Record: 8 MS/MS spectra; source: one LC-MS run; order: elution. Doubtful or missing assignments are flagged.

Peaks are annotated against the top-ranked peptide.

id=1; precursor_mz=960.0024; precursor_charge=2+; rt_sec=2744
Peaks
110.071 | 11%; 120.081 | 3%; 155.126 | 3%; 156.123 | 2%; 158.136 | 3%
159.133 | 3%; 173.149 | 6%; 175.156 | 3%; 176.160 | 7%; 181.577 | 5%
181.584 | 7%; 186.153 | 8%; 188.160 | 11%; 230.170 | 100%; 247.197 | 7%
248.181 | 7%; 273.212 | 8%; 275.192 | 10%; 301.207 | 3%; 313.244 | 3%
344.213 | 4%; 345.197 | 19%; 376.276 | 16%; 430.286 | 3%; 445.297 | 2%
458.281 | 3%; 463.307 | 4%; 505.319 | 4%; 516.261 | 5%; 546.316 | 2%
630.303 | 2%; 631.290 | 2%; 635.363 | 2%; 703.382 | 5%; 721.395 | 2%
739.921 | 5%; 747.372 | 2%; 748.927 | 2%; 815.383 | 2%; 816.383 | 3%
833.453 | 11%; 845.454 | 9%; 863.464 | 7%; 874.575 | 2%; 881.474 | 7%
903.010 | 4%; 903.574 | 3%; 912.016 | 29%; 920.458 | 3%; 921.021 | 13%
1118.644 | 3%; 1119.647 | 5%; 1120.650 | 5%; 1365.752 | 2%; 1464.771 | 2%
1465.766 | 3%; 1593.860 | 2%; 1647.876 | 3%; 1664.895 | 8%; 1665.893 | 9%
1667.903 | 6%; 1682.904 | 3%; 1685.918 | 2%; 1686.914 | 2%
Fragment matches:
  230.17 tag ion
  345.20 b1
  376.28 y1
  430.29 a2
  458.28 b2
  505.32 y2
  703.38 y4-H3PO4
  1118.64 b6
Top hit: [+229.1629]-DISK[+229.1629]TDS[+79.9663]EEK[+229.1629], 60% or [+229.1629]-DISK[+229.1629]T[+79.9663]DSEEK[+229.1629], 15% or [+229.1629]-DIS[+79.9663]K[+229.1629]TDSEEK[+229.1629], 15%
The site of the modification is ambiguous.

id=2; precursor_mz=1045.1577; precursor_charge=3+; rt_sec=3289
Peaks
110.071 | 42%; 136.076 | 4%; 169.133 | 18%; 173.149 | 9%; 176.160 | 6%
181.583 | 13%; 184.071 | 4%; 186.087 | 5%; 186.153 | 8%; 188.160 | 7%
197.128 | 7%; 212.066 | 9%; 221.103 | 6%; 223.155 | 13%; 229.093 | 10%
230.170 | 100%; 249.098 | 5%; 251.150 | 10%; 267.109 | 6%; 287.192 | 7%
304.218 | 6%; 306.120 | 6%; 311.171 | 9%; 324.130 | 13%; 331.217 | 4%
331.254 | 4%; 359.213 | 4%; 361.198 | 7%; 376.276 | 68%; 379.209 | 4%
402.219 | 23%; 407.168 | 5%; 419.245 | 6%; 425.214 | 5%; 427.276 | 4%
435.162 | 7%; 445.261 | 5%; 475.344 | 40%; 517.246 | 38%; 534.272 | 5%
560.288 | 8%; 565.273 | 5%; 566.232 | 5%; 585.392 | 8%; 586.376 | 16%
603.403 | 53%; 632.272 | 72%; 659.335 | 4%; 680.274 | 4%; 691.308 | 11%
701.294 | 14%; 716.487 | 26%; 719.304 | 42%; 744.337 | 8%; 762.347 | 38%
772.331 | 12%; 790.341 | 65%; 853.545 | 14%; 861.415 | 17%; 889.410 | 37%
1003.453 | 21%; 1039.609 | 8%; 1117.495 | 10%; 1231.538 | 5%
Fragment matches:
  110.07 H immonium
  169.13 int. PV-CO
  186.09 int. QG
  197.13 int. PV
  223.16 int. HI-CO
  229.09 int. NN
  230.17 tag ion
  249.10 int. EH-H2O
  251.15 int. HI
  267.11 int. EH
  287.19 b1
  306.12 int. GEH-H2O
  311.17 int. PVN
  324.13 int. GEH
  376.28 y1
  379.21 int. HIQ
  402.22 b2
  425.21 int. PVNN
  427.28 y5++
  475.34 y2
  517.25 b3
  585.39 y3-H2O
  586.38 y3-NH3
  603.40 y3
  632.27 b4
  691.31 a5
  701.29 b5-H2O
  716.49 y4
  719.30 b5
  762.35 a6
  772.33 b6-H2O
  790.34 b6
  853.55 y5
  861.42 a7
  889.41 b7
  1003.45 b8
  1039.61 y7
  1117.50 b9
  1231.54 b10
Top hit: [+229.1629]-GDDDSAVNNNGSS[+79.9663]PVNNQGEHIQVK[+229.1629], 75% or [+229.1629]-GDDDSAVNNNGS[+79.9663]SPVNNQGEHIQVK[+229.1629], 25%
The site of the modification is ambiguous.
From protein: Small ubiquitin-related modifier (PF3D7_0505800, Q8I444)
Protein positions: 2-26

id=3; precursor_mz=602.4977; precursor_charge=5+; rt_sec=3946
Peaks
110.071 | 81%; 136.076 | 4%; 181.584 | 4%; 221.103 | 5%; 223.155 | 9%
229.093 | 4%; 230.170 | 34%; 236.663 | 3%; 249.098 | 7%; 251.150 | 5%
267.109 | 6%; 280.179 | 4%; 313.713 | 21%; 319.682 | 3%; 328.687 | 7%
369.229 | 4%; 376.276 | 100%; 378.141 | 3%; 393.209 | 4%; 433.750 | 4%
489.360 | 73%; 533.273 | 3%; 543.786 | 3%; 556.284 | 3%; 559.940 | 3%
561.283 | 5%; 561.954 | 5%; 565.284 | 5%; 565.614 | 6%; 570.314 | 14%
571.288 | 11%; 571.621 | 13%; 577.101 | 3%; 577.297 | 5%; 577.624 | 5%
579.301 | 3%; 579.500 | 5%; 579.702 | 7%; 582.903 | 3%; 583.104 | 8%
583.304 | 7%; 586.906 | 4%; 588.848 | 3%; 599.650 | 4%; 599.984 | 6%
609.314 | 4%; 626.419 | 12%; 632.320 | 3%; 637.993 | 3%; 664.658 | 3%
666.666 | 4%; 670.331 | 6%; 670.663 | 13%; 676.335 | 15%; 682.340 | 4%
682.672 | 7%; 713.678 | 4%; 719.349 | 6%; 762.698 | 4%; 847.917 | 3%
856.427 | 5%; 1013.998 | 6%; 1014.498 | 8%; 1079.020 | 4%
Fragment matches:
  110.07 H immonium
  136.08 Y immonium
  223.16 int. IH-CO
  229.09 int. NN
  230.17 tag ion
  249.10 int. EH-H2O
  251.15 int. IH
  267.11 int. EH
  313.71 y3++
  328.69 b4-H3PO4++
  369.23 y4-H2O++
  376.28 y1
  393.21 b5-H3PO4++
  433.75 y5-H2O++
  489.36 y2
  543.79 y7++
  570.31 b3-NH3
  582.90 parent-H3PO4^5
  583.10 parent-H3PO4^5 isotope
  583.30 parent-H3PO4^5 2nd isotope
  626.42 y3
  856.43 b12-H3PO4++
  1014.00 b15-H3PO4++
  1014.50 b15-H3PO4++ isotope
Top hit: [+229.1629]-RNSS[+79.9663]EEYRIHNNISDEEHIK[+229.1629], 70% or [+229.1629]-RNS[+79.9663]SEEYRIHNNISDEEHIK[+229.1629], 20%
The site of the modification is ambiguous.
From protein: Magnesium transporter (PF3D7_1427600, Q8ILI8)
Protein positions: 73-92

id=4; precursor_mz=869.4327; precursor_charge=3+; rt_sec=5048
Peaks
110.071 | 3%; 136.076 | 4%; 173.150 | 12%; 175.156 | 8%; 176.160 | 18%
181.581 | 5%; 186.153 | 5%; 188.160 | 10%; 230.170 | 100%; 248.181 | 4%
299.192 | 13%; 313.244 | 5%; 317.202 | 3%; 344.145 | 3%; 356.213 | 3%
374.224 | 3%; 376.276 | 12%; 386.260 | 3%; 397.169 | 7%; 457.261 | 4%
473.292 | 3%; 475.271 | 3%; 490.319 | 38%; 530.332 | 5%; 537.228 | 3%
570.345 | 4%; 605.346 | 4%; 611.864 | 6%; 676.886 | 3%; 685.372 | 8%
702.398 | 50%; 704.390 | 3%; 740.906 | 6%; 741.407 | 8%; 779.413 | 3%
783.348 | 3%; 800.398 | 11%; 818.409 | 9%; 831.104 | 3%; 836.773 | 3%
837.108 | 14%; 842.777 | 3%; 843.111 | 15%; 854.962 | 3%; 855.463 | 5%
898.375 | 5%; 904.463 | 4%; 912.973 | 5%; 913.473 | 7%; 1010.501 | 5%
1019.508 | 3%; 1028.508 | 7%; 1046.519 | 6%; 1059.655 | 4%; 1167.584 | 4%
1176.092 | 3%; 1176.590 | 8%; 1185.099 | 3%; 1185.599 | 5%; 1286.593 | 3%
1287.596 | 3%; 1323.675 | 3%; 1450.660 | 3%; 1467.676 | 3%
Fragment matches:
  136.08 Y immonium
  230.17 tag ion
  344.15 int. LDD
  356.21 b2-H3PO4
  376.28 y1
  397.17 b1
  457.26 b3-H3PO4
  473.29 y2-NH3
  490.32 y2
  530.33 y5++
  537.23 b3-H2O
  570.35 b4-H3PO4
  605.35 y3
  611.86 y6++
  685.37 b5-H3PO4
  702.40 y4
  740.91 y8++
  741.41 y8++ isotope
  779.41 int. EEYK[+229.1629]
  783.35 b5
  800.40 b6-H3PO4
  836.77 parent-H3PO4+++
  854.96 y10++
  855.46 y10++ isotope
  898.38 b6
  1028.51 b8-H3PO4
  1059.66 y5
  1286.59 b10-H3PO4
  1287.60 b10-H3PO4 isotope
Top hit: [+229.1629]-S[+79.9663]GTLDDIDEEYK[+229.1629]PDNK[+229.1629], 55% or [+229.1629]-SGT[+79.9663]LDDIDEEYK[+229.1629]PDNK[+229.1629], 40%
The site of the modification is ambiguous.
From protein: Protein phosphatase inhibitor 2 (PF3D7_0320000, C0H480)
Protein positions: 115-130

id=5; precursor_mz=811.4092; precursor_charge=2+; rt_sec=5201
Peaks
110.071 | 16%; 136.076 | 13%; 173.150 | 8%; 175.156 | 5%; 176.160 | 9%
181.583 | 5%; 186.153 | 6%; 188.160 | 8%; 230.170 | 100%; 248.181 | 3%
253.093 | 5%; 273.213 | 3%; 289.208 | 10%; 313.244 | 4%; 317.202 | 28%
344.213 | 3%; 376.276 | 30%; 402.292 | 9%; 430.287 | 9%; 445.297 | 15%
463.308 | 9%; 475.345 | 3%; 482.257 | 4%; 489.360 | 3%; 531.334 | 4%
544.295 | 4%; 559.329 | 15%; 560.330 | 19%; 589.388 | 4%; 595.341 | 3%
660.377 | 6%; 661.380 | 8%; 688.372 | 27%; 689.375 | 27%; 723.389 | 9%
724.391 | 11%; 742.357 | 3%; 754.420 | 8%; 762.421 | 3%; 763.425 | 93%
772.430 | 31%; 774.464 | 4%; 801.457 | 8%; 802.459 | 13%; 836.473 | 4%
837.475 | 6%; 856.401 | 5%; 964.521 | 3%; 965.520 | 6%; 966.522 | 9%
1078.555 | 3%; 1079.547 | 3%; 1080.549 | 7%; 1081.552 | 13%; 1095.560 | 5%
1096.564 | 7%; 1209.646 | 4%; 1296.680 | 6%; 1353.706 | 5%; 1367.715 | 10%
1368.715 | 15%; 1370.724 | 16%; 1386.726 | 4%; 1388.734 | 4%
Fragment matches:
  136.08 Y immonium
  230.17 tag ion
  289.21 a1
  317.20 b1
  376.28 y1
  402.29 a2
  430.29 b2
  445.30 y2-H3PO4
  531.33 a3
  559.33 b3
  560.33 y3-H3PO4
  660.38 a4
  688.37 b4
  723.39 y4-H3PO4
  762.42 parent-H3PO4++
  801.46 b5
  836.47 y5-H3PO4
  964.52 b6
  965.52 y6-H3PO4
  1079.55 b7
Top hit: [+229.1629]-SIEEIYDS[+79.9663]K[+229.1629], 99%
Formula: C63[13C]8H115N12[15N]2O26P
Theoretical neutral mass: 1620.8054 Da
Cleavages seen: 8 of 8
From protein: Bifunctional glucose-6-phosphate 1-dehydrogenase/6-phosphogluconolactonase (GluPho, Q8IKU0)
Protein positions: 315-323

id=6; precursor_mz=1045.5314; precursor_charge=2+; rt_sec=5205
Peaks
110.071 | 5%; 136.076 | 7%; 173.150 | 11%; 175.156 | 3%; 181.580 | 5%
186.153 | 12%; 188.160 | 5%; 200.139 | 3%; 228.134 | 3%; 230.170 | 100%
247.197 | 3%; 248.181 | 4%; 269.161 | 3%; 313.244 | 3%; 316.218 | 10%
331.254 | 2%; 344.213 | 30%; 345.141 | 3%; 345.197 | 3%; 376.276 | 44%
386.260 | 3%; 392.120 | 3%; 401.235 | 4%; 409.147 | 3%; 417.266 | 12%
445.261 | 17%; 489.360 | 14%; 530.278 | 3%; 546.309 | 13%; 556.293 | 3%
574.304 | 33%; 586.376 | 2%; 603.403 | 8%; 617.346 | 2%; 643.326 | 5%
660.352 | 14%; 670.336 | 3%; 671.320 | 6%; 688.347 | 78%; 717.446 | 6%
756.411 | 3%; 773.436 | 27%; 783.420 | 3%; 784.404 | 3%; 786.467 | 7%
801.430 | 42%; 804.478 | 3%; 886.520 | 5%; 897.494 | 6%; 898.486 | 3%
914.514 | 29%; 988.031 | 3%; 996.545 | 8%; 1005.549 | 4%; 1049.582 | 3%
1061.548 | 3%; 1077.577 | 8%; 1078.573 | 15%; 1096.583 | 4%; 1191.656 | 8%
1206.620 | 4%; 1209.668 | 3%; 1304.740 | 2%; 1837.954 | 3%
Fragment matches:
  136.08 Y immonium
  200.14 int. NI-CO
  228.13 int. NI
  230.17 tag ion
  316.22 a1
  344.21 b1
  345.14 int. TEN
  376.28 y1
  417.27 a2
  445.26 b2
  489.36 y2
  546.31 a3
  556.29 b3-H2O
  574.30 b3
  586.38 y3-NH3
  603.40 y3
  660.35 a4
  670.34 b4-H2O
  671.32 b4-NH3
  688.35 b4
  717.45 y4
  773.44 a5
  783.42 b5-H2O
  784.40 b5-NH3
  786.47 y5-H3PO4
  801.43 b5
  886.52 a6
  897.49 b6-NH3
  914.51 b6
  996.55 parent-H3PO4++
  1049.58 a7
  1077.58 b7
  1078.57 y7-H3PO4
  1191.66 y8-H3PO4
  1206.62 b8
  1304.74 y9-H3PO4
Top hit: [+229.1629]-NTENILYES[+79.9663]NNIK[+229.1629], 99%
Formula: C82[13C]8H147N20[15N]2O32P
Theoretical neutral mass: 2089.0498 Da
Cleavages seen: 12 of 12
From protein: Histone-arginine methyltransferase CARM1, putative (PF3D7_0811500, A0A5K1K956)
Protein positions: 150-162

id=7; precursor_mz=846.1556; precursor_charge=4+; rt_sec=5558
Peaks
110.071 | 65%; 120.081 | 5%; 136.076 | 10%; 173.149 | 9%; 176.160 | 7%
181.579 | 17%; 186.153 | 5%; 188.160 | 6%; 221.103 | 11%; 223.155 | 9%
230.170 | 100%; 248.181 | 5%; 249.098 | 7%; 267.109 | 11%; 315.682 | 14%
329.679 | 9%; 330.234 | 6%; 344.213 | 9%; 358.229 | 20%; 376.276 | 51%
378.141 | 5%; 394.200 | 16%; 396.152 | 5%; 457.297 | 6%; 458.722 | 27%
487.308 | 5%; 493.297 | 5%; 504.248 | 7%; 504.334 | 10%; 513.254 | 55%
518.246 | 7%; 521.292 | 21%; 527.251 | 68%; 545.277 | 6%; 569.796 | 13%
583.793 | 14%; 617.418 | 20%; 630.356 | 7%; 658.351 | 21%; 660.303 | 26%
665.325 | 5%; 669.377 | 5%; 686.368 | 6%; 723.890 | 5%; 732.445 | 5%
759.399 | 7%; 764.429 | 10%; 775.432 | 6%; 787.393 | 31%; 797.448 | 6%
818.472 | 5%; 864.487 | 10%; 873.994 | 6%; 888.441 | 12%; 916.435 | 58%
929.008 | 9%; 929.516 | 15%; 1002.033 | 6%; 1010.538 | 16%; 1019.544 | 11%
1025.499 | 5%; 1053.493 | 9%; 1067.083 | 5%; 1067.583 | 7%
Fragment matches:
  110.07 H immonium
  136.08 Y immonium
  230.17 tag ion
  249.10 int. HE-H2O
  267.11 int. HE
  329.68 b3++
  330.23 a1
  358.23 b1
  376.28 y1
  378.14 int. HEE-H2O
  394.20 b4++
  396.15 int. HEE
  458.72 b5++
  487.31 y2-NH3
  493.30 a2
  504.33 y2
  518.25 b6-H2O++
  521.29 b2
  527.25 b6++
  583.79 b7++
  617.42 y3
  630.36 a3
  658.35 b3
  665.33 b8++
  732.45 y4
  759.40 a4
  787.39 b4
  888.44 a5
  916.44 b5
  929.52 y6-H3PO4
  1025.50 a6
  1053.49 b6
Top hit: [+229.1629]-QYHEEHIYESLGS[+79.9663]K[+229.1629]DS[+79.9663]QDLQK[+229.1629], 50% or [+229.1629]-QYHEEHIYES[+79.9663]LGSK[+229.1629]DS[+79.9663]QDLQK[+229.1629], 35% or [+229.1629]-QYHEEHIY[+79.9663]ESLGSK[+229.1629]DS[+79.9663]QDLQK[+229.1629], 5%
The site of the modification is ambiguous.
From protein: Malaria antigen (PF3D7_1325400, Q8IE65)
Protein positions: 685-705

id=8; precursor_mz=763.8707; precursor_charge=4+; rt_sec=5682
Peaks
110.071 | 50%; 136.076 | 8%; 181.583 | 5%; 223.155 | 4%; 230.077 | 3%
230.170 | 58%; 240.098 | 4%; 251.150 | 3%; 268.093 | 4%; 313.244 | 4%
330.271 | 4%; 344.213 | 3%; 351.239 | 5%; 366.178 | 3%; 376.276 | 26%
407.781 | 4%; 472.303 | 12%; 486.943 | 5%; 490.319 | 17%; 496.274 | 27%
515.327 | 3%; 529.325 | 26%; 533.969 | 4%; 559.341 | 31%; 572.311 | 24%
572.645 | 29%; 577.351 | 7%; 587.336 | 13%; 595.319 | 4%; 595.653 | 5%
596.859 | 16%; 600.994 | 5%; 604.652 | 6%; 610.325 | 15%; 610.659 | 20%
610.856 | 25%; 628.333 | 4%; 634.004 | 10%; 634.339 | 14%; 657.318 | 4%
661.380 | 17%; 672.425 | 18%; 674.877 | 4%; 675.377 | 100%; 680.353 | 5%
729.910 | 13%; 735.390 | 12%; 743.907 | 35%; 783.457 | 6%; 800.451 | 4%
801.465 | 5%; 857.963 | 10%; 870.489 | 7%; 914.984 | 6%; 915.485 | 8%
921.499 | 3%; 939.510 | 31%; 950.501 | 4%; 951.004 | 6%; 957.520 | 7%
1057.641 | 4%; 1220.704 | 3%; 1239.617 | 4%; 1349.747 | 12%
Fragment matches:
  110.07 H immonium
  136.08 Y immonium
  223.16 int. HI-CO
  230.08 int. DN
  230.17 tag ion
  251.15 int. HI
  344.21 b1
  351.24 b2++
  366.18 int. HID
  376.28 y1
  407.78 b3++
  472.30 b4++
  490.32 y2
  496.27 b8+++
  529.33 b5++
  533.97 b9+++
  559.34 y3-H3PO4
  572.31 b10+++
  572.65 b10+++ isotope
  610.33 b11+++
  610.66 b11+++ isotope
  610.86 b6++
  634.00 b12+++
  634.34 b12+++ isotope
  657.32 y3
  672.43 y4-H3PO4
  675.38 b7++
  735.39 b8-NH3++
  743.91 b8++
  800.45 b9++
  801.47 y5-H3PO4
  857.96 b10++
  914.98 b11++
  915.49 b11++ isotope
  950.50 b12++
  951.00 b12++ isotope
  1057.64 b5
  1220.70 b6
  1349.75 b7
Top hit: [+229.1629]-NK[+229.1629]IENYEHIDNASS[+79.9663]EIS[+79.9663]NK[+229.1629], 50% or [+229.1629]-NK[+229.1629]IENYEHIDNAS[+79.9663]SEIS[+79.9663]NK[+229.1629], 50%
The site of the modification is ambiguous.
From protein: Zinc finger protein, putative (PF3D7_0308100, O77322)
Protein positions: 768-786

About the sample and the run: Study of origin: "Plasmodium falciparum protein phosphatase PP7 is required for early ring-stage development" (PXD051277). The biological source of the sample is Plasmodium falciparum 3D7. Conditions of this sample: strain: 3D7 DiCre PP7-HA:loxP; material: schizonts (saponin-lysed parasite pellet); medium: RPMI 1640 with Albumax II in human erythrocytes; extract: SMOAC phosphopeptide enrichment, basic reversed-phase fractionation; tmt channels: vehicle (DMSO) vs rapamycin-induced PP7 disruption, 5 each; fraction: fraction 4. Cleavage enzyme: trypsin. For these measurements the instrument was Orbitrap Eclipse and fragmentation was done by HCD.